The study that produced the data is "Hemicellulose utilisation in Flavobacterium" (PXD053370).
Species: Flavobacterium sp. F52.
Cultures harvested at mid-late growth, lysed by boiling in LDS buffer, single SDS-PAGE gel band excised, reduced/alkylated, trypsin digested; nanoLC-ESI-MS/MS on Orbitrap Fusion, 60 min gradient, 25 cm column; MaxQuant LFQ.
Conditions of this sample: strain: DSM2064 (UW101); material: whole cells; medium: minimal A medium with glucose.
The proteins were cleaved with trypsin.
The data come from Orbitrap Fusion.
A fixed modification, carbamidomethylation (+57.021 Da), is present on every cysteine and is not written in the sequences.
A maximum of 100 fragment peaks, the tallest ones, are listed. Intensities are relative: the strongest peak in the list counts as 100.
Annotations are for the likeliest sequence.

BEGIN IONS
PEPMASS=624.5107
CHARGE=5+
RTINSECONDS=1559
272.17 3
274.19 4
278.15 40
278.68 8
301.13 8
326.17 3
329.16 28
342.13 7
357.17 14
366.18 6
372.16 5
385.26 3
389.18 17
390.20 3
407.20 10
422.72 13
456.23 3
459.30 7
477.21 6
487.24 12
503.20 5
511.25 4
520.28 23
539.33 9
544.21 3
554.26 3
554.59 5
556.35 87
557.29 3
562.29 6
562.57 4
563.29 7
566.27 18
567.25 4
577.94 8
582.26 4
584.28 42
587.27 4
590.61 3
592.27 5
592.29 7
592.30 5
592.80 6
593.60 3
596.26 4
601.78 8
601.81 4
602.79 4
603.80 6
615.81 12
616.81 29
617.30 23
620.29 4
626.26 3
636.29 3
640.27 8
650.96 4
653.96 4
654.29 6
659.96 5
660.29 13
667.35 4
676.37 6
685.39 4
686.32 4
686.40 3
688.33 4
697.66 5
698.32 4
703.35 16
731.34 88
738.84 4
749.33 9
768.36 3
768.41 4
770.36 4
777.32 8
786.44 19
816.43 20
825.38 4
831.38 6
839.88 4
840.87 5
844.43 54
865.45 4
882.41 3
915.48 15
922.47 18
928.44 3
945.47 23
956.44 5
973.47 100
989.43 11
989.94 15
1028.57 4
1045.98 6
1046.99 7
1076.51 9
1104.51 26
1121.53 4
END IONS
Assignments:
556.35,y5
786.44,y7
989.94,b17^2+ iso1
915.48,y8
989.43,b17^2+
749.33,a6
539.33,y5-NH3
278.68,y5^2+
301.13,b2
640.27,b5
777.32,b6
342.13,internal PED
459.30,y4
562.29,y15^3+
1045.98,b18^2+
372.16,b3
697.66,b18^3+
503.20,b4
659.96,b17^3+
274.19,y2
685.39,y6
596.26,b10-H2O^2+
511.25,b13^3+
1028.57,y9
636.29,b16^3+
544.21,internal PEDMA
554.26,b14^3+
385.26,y3-NH3
Candidate peptides:
* YHAMHHPFTSPKPEDMALLETEPGKVR - 99%
Modifications: none
Elemental formula: C139H212N38O40S2
Bond coverage: 17 of 26
Protein match: Aspartate--tRNA ligase (aspS, A0AAC9D0I2)
Position in protein: 441-467
Residues the ladder does not order: Y1-H2, P7-K12, D15-M16, G24-K25, V26-R27